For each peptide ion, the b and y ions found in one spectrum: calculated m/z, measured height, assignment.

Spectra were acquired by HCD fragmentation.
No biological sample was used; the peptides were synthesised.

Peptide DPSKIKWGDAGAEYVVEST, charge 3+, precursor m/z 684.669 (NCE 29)
* 759.865 [1.00] = b(14)(2+)
* 809.399 [0.73] = b(15)(2+)
* 207.098 [0.62] = y(2)
* 678.333 [0.60] = b(13)(2+)
* 120.066 [0.48] = y(1)
* 300.119 [0.45] = b(3)
* 858.933 [0.19] = b(16)(2+)
* 541.298 [0.16] = b(5)
* 428.214 [0.13] = b(4)
* 213.087 [0.11] = b(2)
* 336.140 [0.10] = y(3)
* 613.812 [0.09] = b(12)(2+)
* 923.455 [0.08] = b(17)(2+)
* 855.472 [0.05] = b(7)
* 669.393 [0.04] = b(6)
* 1355.659 [0.04] = b(13)
* 549.783 [0.03] = b(10)(2+)
* 912.494 [0.03] = b(8)
* 1027.521 [0.03] = b(9)
* 1226.616 [0.03] = b(12)
* 1518.722 [0.03] = b(14)
* 435.209 [0.02] = y(4)

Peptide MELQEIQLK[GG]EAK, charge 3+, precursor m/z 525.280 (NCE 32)
* 147.113 [1.00] = y(1)
* 702.414 [0.99] = y(5)
* 589.330 [0.77] = y(4)
* 830.473 [0.77] = y(6)
* 261.090 [0.65] = b(2)
* 631.276 [0.50] = b(5)
* 218.150 [0.37] = y(2)
* 1072.600 [0.37] = y(8)
* 943.557 [0.31] = y(7)
* 502.233 [0.26] = b(4)
* 347.193 [0.25] = y(3)
* 374.174 [0.18] = b(3)
* 721.896 [0.12] = y(11)(2+)
* 744.360 [0.10] = b(6)

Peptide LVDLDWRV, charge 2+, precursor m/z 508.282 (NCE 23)
* 803.405 [1.00] = y(6)
* 213.160 [0.31] = b(2)
* 575.294 [0.13] = y(4)
* 460.267 [0.12] = y(3)
* 902.473 [0.12] = y(7)
* 328.187 [0.11] = b(3)
* 688.378 [0.10] = y(5)
* 118.086 [0.02] = y(1)
* 449.743 [0.02] = b(7)(2+)
* 451.740 [0.02] = y(7)(2+)
* 556.298 [0.02] = b(5)
* 274.187 [0.01] = y(2)
* 441.271 [0.01] = b(4)

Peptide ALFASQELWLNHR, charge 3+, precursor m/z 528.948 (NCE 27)
* 700.857 [1.00] = y(11)(2+)
* 627.323 [0.42] = y(10)(2+)
* 591.804 [0.37] = y(9)(2+)
* 185.128 [0.28] = b(2)
* 725.384 [0.11] = y(5)
* 539.305 [0.10] = y(4)
* 426.221 [0.09] = y(3)
* 332.197 [0.06] = b(3)
* 838.468 [0.05] = y(6)
* 312.178 [0.04] = y(2)
* 548.288 [0.04] = y(8)(2+)
* 967.511 [0.04] = y(7)
* 175.119 [0.03] = y(1)
* 618.325 [0.03] = b(6)
* 757.399 [0.03] = y(12)(2+)
* 484.259 [0.02] = y(7)(2+)
* 363.196 [0.01] = y(5)(2+)
* 419.738 [0.01] = y(6)(2+)
* 1182.601 [0.01] = y(9)

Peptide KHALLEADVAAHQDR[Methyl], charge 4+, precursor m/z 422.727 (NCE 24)
* 498.746 [1.00] = y(9)(2+)
* 563.268 [0.62] = y(10)(2+)
* 463.228 [0.61] = y(8)(2+)
* 356.180 [0.40] = y(6)(2+)
* 405.714 [0.39] = y(7)(2+)
* 450.282 [0.29] = b(4)
* 711.353 [0.20] = y(6)
* 569.279 [0.19] = y(4)
* 346.708 [0.18] = b(6)(2+)
* 640.316 [0.18] = y(5)
* 432.220 [0.14] = y(3)
* 563.366 [0.13] = b(5)
* 285.143 [0.12] = y(4)(2+)
* 282.187 [0.11] = b(5)(2+)
* 320.662 [0.11] = y(5)(2+)
* 619.810 [0.11] = y(11)(2+)
* 337.198 [0.09] = b(3)
* 439.740 [0.09] = b(8)(2+)
* 692.409 [0.08] = b(6)
* 382.227 [0.07] = b(7)(2+)
* 332.833 [0.06] = y(9)(3+)
* 413.542 [0.06] = y(11)(3+)
* 189.135 [0.05] = y(1)
* 225.645 [0.05] = b(4)(2+)
* 266.161 [0.05] = b(2)
* 304.162 [0.03] = y(2)
* 520.602 [0.03] = y(14)(3+)
* 878.473 [0.03] = b(8)
* 810.422 [0.02] = y(7)
* 489.274 [0.01] = b(9)(2+)

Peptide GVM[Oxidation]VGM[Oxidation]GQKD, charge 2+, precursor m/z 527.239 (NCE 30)
* 651.277 [1.00] = y(6)
* 304.133 [0.99] = b(3)
* 750.345 [0.68] = y(7)
* 449.194 [0.66] = y(8)(2+)
* 897.380 [0.55] = y(8)
* 157.097 [0.45] = b(2)
* 262.140 [0.29] = y(2)
* 447.220 [0.17] = y(4)
* 134.045 [0.11] = y(1)
* 594.255 [0.08] = y(5)
* 403.201 [0.07] = b(4)
* 792.338 [0.05] = b(8)
* 498.728 [0.04] = y(9)(2+)
* 390.198 [0.03] = y(3)
* 460.222 [0.03] = b(5)
* 607.258 [0.03] = b(6)

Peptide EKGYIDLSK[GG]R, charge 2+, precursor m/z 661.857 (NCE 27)
* 1065.569 [1.00] = y(8)
* 732.400 [0.60] = y(5)
* 845.484 [0.47] = y(6)
* 617.373 [0.23] = y(4)
* 1008.547 [0.20] = y(7)
* 597.336 [0.19] = y(9)(2+)
* 504.289 [0.13] = y(3)
* 175.119 [0.11] = y(1)
* 258.145 [0.11] = b(2)
* 478.230 [0.10] = b(4)
* 315.166 [0.07] = b(3)
* 591.314 [0.06] = b(5)
* 819.425 [0.06] = b(7)
* 417.257 [0.05] = y(2)
* 533.288 [0.04] = y(8)(2+)

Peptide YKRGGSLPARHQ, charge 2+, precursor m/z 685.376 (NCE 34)
* 543.812 [1.00] = b(10)(2+)
* 612.341 [0.83] = b(11)(2+)
* 922.485 [0.42] = y(9)
* 284.135 [0.33] = y(2)
* 608.326 [0.26] = y(5)
* 448.267 [0.19] = b(3)
* 539.797 [0.16] = y(10)(2+)
* 762.426 [0.16] = b(7)
* 292.166 [0.08] = b(2)
* 930.516 [0.08] = b(9)
* 147.076 [0.07] = y(1)
* 721.410 [0.06] = y(6)
* 562.310 [0.05] = b(5)
* 808.442 [0.05] = y(7)
* 1086.617 [0.05] = b(10)
* 865.464 [0.04] = y(8)

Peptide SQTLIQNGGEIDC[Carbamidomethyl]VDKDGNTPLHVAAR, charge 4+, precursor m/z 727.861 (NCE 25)
* 898.449 [1.00] = y(25)(3+)
* 789.377 [0.93] = y(22)(3+)
* 827.071 [0.93] = y(23)(3+)
* 216.098 [0.56] = b(2)
* 746.690 [0.46] = y(21)(3+)
* 317.146 [0.41] = b(3)
* 1119.532 [0.37] = y(21)(2+)
* 864.750 [0.34] = b(24)(3+)
* 430.230 [0.27] = b(4)
* 708.676 [0.27] = y(20)(3+)
* 763.457 [0.22] = y(7)
* 543.314 [0.20] = b(5)
* 940.968 [0.17] = y(17)(2+)
* 1062.511 [0.17] = y(20)(2+)
* 382.232 [0.07] = y(7)(2+)
* 884.426 [0.07] = y(16)(2+)
* 518.288 [0.05] = y(10)(2+)
* 551.611 [0.05] = y(15)(3+)
* 627.648 [0.05] = y(17)(3+)
* 689.669 [0.05] = y(19)(3+)
* 826.912 [0.05] = y(15)(2+)